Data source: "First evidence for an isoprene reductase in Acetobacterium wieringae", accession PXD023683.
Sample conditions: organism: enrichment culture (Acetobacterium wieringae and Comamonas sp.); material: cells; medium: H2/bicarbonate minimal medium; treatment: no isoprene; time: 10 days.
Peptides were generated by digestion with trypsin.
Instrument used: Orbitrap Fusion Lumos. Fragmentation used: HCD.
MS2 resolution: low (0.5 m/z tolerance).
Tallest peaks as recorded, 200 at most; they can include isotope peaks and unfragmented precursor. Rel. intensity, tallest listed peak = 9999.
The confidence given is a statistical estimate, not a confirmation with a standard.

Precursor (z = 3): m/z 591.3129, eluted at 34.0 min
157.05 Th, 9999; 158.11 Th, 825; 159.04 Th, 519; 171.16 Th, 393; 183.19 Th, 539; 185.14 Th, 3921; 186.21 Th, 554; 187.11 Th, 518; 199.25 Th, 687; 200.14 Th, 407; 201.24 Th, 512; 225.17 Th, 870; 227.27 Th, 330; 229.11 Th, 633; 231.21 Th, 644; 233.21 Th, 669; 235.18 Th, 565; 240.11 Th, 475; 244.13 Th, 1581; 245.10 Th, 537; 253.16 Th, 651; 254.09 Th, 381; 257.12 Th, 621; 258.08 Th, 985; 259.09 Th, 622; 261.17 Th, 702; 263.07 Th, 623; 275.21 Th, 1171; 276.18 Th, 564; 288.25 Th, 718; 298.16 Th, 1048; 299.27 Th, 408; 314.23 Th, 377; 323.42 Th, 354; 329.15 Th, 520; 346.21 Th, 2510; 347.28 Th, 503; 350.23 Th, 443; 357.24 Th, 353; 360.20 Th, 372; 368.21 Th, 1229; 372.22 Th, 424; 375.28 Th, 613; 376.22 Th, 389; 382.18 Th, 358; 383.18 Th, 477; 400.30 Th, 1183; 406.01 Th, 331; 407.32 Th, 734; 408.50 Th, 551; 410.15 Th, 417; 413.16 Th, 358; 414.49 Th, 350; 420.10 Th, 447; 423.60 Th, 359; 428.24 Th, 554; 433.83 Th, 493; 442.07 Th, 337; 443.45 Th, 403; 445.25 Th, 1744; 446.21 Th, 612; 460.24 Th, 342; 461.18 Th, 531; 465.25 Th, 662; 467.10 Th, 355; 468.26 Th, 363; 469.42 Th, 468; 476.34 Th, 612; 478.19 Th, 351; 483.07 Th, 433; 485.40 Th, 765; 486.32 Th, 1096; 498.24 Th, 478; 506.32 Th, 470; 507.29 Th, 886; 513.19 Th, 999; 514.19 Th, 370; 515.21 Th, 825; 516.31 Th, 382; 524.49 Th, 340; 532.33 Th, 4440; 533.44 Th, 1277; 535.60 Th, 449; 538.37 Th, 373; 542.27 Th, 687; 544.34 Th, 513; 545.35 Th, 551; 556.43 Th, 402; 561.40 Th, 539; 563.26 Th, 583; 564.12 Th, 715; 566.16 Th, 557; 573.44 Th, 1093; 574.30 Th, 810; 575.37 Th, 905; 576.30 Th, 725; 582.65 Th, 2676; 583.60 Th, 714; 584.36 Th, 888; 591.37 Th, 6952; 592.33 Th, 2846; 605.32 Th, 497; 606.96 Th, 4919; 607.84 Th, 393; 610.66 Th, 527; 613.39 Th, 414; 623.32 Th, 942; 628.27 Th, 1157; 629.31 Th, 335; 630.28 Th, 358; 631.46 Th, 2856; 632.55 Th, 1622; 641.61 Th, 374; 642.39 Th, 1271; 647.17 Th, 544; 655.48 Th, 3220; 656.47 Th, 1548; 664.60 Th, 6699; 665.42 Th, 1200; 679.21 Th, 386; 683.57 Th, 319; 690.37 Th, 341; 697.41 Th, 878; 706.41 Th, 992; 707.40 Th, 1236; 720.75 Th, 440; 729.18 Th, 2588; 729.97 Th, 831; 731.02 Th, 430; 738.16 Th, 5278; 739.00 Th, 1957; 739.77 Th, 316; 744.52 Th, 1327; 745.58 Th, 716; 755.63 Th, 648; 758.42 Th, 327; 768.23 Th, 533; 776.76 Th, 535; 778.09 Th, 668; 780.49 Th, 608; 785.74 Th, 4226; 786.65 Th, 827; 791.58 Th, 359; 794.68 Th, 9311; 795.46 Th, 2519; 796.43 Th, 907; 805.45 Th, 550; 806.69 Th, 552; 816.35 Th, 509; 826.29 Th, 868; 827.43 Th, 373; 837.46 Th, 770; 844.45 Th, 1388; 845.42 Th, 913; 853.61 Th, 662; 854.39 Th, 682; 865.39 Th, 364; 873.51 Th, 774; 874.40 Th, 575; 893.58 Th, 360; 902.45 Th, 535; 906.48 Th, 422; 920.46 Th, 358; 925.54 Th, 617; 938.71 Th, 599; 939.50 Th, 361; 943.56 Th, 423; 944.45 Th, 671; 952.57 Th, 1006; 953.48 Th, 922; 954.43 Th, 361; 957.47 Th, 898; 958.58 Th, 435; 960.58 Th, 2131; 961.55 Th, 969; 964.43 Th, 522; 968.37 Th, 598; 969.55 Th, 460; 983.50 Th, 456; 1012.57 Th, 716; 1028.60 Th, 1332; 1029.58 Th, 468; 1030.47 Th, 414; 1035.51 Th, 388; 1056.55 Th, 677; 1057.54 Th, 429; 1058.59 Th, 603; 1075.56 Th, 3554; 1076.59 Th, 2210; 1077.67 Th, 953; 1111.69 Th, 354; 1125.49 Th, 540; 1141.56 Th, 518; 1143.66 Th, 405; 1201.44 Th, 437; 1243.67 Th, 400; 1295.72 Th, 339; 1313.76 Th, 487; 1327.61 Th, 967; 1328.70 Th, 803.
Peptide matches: {"AILFN[+0.9840]HDSEIVSVAQK": "good, 90%"}
Formula: C79H126N20O26
Bond coverage: 11 of 15
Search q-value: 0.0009
Residues the ladder does not order: A1-I2, F4-N5, S12-V13, Q15-K16
Assigned peaks: a2 = 157.05; b2 = 185.14; y2 = 275.21; b3 = 298.16; y3 = 346.21; y4 or b4 = 445.25; b9 2+ or y5-NH3 = 515.21; y5 = 532.33; y5 M+1 = 533.44; y11 2+ = 606.96; y6 = 631.46; b12-H2O 2+ or y12-H2O 2+ = 655.48; y12 2+ or b12 2+ = 664.60; b6 = 697.41; y13 2+ = 738.16; y7 = 744.52; y7 M+1 = 745.58; y14 2+ = 794.68; y8 = 873.51; y9 = 960.58; y9 M+1 = 961.55; b9 = 1028.60; b9 M+1 = 1029.58; y10 = 1075.56; y10 M+1 = 1076.59; b10 = 1141.56; y12 or b12 = 1327.61